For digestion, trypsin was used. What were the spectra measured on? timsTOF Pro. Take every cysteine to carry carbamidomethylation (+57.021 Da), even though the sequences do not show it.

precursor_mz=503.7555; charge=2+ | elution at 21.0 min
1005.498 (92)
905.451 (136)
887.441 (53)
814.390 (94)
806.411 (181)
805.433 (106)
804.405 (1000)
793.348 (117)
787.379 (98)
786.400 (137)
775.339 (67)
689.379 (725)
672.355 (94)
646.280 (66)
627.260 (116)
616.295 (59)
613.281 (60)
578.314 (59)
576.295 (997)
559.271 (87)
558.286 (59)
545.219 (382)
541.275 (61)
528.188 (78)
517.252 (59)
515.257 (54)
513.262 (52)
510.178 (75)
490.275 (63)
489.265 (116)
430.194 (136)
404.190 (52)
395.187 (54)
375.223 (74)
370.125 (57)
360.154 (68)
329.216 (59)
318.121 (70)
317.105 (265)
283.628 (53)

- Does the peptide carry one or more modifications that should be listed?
  No, none.

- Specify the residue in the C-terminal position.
  Lysine [K].

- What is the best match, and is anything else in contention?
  {"TTDISNDLK": 0.99}

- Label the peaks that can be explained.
  317.105 internal SND, 375.223 y3, 430.194 internal DISN, 489.265 y4, 558.286 y5-H2O, 559.271 y5-NH3, 576.295 y5, 672.355 y6-NH3, 689.379 y6, 786.400 y7-H2O, 787.379 y7-NH3, 804.405 y7, 887.441 y8-H2O, 905.451 y8

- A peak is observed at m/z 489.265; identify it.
  m/z 489.265 is y4: the last 4 residues (NDLK), charge 1+.

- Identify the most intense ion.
  The signal at m/z 804.405 is annotated y7: the last 7 residues (DISNDLK), charge 1+.

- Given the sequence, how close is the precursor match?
  From the calculated m/z, 503.7562, an error of -1.4 ppm follows.